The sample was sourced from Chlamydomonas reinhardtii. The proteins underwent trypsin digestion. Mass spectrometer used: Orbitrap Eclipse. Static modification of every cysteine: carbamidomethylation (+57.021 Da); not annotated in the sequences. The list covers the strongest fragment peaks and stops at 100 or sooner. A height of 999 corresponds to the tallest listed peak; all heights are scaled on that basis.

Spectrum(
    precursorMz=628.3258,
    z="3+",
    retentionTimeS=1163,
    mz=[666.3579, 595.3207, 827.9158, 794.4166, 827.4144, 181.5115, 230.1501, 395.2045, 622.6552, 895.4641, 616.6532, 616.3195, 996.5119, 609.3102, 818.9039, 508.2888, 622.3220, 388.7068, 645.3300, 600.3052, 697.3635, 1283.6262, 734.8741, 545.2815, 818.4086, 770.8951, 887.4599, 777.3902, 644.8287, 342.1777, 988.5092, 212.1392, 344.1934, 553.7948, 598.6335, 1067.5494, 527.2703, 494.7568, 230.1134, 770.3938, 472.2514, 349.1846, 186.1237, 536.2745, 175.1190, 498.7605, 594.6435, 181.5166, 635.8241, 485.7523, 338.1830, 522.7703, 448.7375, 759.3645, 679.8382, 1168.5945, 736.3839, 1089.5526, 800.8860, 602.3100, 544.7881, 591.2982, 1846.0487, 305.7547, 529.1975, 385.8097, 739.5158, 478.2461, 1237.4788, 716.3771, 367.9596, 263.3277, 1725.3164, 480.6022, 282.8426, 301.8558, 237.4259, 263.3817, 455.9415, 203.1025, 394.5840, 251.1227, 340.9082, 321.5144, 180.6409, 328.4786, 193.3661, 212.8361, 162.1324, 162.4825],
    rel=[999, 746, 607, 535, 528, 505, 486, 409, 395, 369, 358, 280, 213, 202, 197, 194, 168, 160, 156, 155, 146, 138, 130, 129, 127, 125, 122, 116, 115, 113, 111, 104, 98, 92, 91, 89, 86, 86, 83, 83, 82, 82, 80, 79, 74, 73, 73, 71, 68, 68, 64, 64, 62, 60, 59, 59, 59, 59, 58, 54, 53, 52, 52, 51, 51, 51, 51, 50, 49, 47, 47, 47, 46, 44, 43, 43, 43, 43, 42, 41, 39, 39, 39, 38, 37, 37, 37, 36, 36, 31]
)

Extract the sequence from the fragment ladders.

The precursor at m/z 628.3258 with charge 3+ has a neutral mass of 1881.956 Da.

y series read C-terminus first; origin at water plus a proton (19.018):
y1 175.1190: +156.1012 = R
y2 338.1830: +163.0640 = Y
y3 395.2045: +57.0215 = G
y4 508.2888: +113.0843 = L/I
y5 595.3207: +87.0319 = S
y6 666.3579: +71.0372 = A
y7 794.4166: +128.0587 = Q
y8 895.4641: +101.0475 = T
y9 996.5119: +101.0478 = T
y10 1067.5494: +71.0375 = A
y11 1168.5945: +101.0451 = T
y12 1283.6262: +115.0317 = D
Spacing between the final y ion and MH+: 599.34 = unidentified residues

b series read N-terminus first; origin at a proton (1.007):
b2 230.1501: +229.1428 = possibly K + T
b3 344.1934: +114.0433 = N
b? 472.2514: +128.0580 = possibly Q, or A + G
b? 887.4599: +415.2085 = unidentified residues
b? 988.5092: +101.0493 = T
b? 1089.5526: +101.0434 = T

b 472.2514 plus y 1283.6262 differs from the neutral mass plus two protons by 128.09 = K

Combined: (229.1428 Da)N(128.0580 Da)KDTATTQASLGYR. These steps give only the mass of each gap. Leu and Ile weigh the same, so both are written L.

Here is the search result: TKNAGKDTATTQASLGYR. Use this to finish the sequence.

Gap 229.1428 -> TK (229.143)
Gap 128.0580 -> AG (128.059)
Peptide mass: 1881.954 Da (calculated).

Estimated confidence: very high, 99%
Interpreted peaks: 175.1190 = y1; 338.1830 = y2; 395.2045 = y3; 508.2888 = y4; 595.3207 = y5; 666.3579 = y6; 794.4166 = y7; 895.4641 = y8; 996.5119 = y9; 498.7605 = y9²⁺; 1067.5494 = y10; 1168.5945 = y11; 1283.6262 = y12; 734.8741 = y14²⁺; 770.3938 = y15²⁺; 827.4144 = y16²⁺; 594.6435 = y17³⁺; 230.1501 = b2; 344.1934 = b3; 472.2514 = b5; 887.4599 = b9; 988.5092 = b10; 494.7568 = b10²⁺; 1089.5526 = b11; 545.2815 = b11²⁺; 609.3102 = b12²⁺; 644.8287 = b13²⁺; 777.3902 = y7-NH3; 388.7068 = y7-H2O²⁺; 818.4086 = y16-H2O²⁺; 818.9039 = y16-NH3²⁺; 212.1392 = b2-H2O; 697.3635 = b7-H2O; 349.1846 = b7-H2O²⁺; 485.7523 = b10-H2O²⁺; 536.2745 = b11-H2O²⁺; 600.3052 = b12-H2O²⁺; 635.8241 = b13-H2O²⁺; 679.8382 = b14-NH3²⁺; 622.3220 = parent-H2O³⁺; 622.6552 = parent-NH3³⁺; 186.1237 = int(GK); 203.1025 = int(TT); 230.1134 = int(TQ); 645.3300 = b13²⁺ isotope; 770.8951 = y15²⁺ isotope; 827.9158 = y16²⁺ isotope